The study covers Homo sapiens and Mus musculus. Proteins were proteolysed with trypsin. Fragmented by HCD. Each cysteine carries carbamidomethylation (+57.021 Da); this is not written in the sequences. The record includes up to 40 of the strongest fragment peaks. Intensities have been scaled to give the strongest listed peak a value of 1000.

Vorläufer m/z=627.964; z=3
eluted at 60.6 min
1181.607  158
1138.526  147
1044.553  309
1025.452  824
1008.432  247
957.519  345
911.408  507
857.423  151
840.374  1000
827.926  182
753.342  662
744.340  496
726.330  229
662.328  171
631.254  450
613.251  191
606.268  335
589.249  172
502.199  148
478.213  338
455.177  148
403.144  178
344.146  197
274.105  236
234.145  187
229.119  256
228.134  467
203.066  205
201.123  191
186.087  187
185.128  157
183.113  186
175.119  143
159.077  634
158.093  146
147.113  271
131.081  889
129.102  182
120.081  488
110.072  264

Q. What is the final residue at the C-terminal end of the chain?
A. It is lysine (K).

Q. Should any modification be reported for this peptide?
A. No.

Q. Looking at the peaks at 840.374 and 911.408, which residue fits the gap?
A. The spacing comes out at 71.034. That corresponds to alanine (A), residue mass 71.037.

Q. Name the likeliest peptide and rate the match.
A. SAEDLDLLNASFQDESK
Chance of being right: 0.99
Other contenders: none

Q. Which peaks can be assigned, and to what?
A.
147.113: y1
234.145: y2
478.213: y4
606.268: y5
753.342: y6
840.374: y7
911.408: y8
1025.452: y9
1138.526: y10
159.077: b2
403.144: b4
631.254: b6
744.340: b7
857.423: b8
129.102: y1-H2O
589.249: y5-NH3
1008.432: y9-NH3
613.251: b6-H2O
726.330: b7-H2O
131.081: a2
158.093: internal NA-CO
186.087: internal NA
201.123: internal DL-CO
228.134: internal LN
229.119: internal DL
344.146: internal DLD
120.081: F immonium

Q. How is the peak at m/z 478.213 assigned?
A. It is y4 at m/z 478.213: the last 4 residues (DESK), charge 1+.

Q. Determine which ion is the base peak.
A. Assignment for m/z 840.374: y7, i.e. the last 7 residues (SFQDESK), charge 1+.

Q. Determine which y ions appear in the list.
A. y1, y2, y4, y5, y6, y7, y8, y9 and y10.

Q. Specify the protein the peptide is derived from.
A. Synaptojanin-1 (SYNJ1, O43426, Homo sapiens), residues 820 to 836; number of other genes with the same peptide: 1.